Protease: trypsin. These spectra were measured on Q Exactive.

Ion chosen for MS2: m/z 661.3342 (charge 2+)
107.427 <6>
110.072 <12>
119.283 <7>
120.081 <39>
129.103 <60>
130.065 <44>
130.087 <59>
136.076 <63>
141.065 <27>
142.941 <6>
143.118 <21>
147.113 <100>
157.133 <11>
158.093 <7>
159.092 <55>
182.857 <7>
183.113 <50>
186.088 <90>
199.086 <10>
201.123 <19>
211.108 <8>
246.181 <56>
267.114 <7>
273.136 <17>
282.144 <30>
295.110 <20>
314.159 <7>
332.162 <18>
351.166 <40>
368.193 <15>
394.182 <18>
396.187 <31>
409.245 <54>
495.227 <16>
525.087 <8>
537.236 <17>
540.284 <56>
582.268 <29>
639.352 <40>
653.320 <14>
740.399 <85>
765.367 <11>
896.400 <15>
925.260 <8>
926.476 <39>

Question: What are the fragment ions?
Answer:
| m/z | ion |
|---|---|
| 147.113 | y1 +K |
| 246.181 | y2 +V |
| 409.245 | y3 +Y |
| 540.284 | y4 +M |
| 639.352 | y5 +V |
| 740.399 | y6 +T |
| 926.476 | y7 +W |
| 211.108 | b2 +[Gln->pyro-Glu]-QV |
| 282.144 | b3 +A |
| 396.187 | b4 +N |
| 582.268 | b5 +W |
| 129.103 | y1-H2O |
| 130.087 | y1-NH3 |
| 896.400 | b8-NH3 |
| 183.113 | a2 |
| 368.193 | a4 |
| 158.093 | AN-CO internal |
| 186.088 | AN internal |
| 201.123 | TV internal |
| 267.114 | MY-CO internal |
| 295.110 | MY internal |
| 332.162 | TVM internal |
| 394.182 | VMY internal |
| 495.227 | TVMY internal |
| 136.076 | immonium Y |
| 159.092 | immonium W |

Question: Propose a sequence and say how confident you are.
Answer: [Gln->pyro-Glu]-QVANWTVMYVK 99%

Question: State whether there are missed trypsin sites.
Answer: Missed sites: 0.